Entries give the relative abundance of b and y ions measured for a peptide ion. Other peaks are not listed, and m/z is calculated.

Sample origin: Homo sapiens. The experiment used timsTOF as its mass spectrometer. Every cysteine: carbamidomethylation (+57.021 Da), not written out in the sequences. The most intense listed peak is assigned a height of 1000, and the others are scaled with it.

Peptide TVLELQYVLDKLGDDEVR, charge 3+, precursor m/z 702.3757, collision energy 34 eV
274.187 = 452 = y2
314.207 = 198 = b3
443.250 = 137 = b4
518.257 = 518 = y4
523.759 = 122 = y9^2+
580.301 = 553 = y10^2+
629.836 = 345 = y11^2+
633.284 = 355 = y5
690.305 = 289 = y6
711.367 = 1000 = y12^2+
775.396 = 244 = y13^2+
803.389 = 396 = y7
831.938 = 487 = y14^2+
896.460 = 513 = y15^2+
931.484 = 157 = y8
953.002 = 365 = y16^2+
1046.511 = 152 = y9
1159.595 = 330 = y10
1258.664 = 406 = y11

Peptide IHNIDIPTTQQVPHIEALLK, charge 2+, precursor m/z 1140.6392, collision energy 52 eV
251.150 = 933 = b2
365.193 = 667 = b3
478.277 = 778 = b4
573.361 = 289 = y5
593.304 = 600 = b5
686.445 = 822 = y6
706.388 = 1000 = b6
904.489 = 989 = b8
920.556 = 889 = y8
1133.595 = 322 = b10
1275.742 = 100 = y11
1687.974 = 122 = y15

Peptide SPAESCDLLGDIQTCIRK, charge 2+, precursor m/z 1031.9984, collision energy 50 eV
303.214 = 528 = y2
385.172 = 509 = b4
472.204 = 1000 = b5
576.329 = 407 = y4
632.234 = 694 = b6
677.376 = 657 = y5
805.435 = 509 = y6
918.519 = 602 = y7
1033.546 = 741 = y8
1090.567 = 546 = y9

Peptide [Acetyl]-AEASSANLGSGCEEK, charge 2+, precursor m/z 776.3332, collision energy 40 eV
243.098 = 422 = b2
314.135 = 707 = b3
401.167 = 633 = b4
559.236 = 248 = b6
565.229 = 459 = y4
622.250 = 239 = y5
673.279 = 835 = b7
709.282 = 642 = y6
766.304 = 1000 = y7
786.363 = 220 = b8
879.388 = 293 = y8
993.431 = 569 = y9
1064.468 = 725 = y10
1151.500 = 220 = y11
1238.532 = 477 = y12

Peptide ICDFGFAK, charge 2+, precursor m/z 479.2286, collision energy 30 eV
218.150 = 226 = y2
365.218 = 396 = y3
422.240 = 299 = y4
569.308 = 299 = y5
684.335 = 210 = y6
844.366 = 1000 = y7

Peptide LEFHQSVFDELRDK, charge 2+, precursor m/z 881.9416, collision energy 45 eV
418.241 = 904 = y3
527.261 = 404 = b4
531.325 = 106 = y4
655.320 = 577 = b5
660.367 = 673 = y5
742.352 = 596 = b6
775.394 = 548 = y6
922.463 = 1000 = y7
1103.516 = 461 = b9
1108.563 = 644 = y9
1232.558 = 173 = b10
1236.622 = 500 = y10
1373.681 = 625 = y11

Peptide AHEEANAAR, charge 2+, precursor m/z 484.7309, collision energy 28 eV
338.146 = 1000 = b3
431.236 = 691 = y4
631.316 = 561 = y6
723.306 = 634 = b7
760.358 = 715 = y7
794.343 = 439 = b8

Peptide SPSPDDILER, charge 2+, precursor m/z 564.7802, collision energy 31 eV
417.246 = 398 = y3
484.204 = 180 = b5
530.330 = 579 = y4
599.231 = 602 = b6
645.357 = 331 = y5
760.384 = 714 = y6
857.436 = 1000 = y7
944.468 = 384 = y8

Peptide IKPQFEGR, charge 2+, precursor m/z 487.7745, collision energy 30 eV
361.183 = 190 = y3
508.251 = 387 = y4
614.366 = 125 = b5
636.310 = 298 = y5
733.363 = 1000 = y6
743.409 = 20 = b6
800.430 = 94 = b7
861.458 = 145 = y7

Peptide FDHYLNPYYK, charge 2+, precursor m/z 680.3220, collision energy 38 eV
310.176 = 475 = y2
400.162 = 1000 = b3
563.225 = 825 = b4
570.292 = 425 = y4
676.309 = 458 = b5
684.335 = 367 = y5
790.352 = 792 = b6
797.419 = 483 = y6
887.405 = 567 = b7
960.483 = 583 = y7
1050.468 = 783 = b8
1097.542 = 300 = y8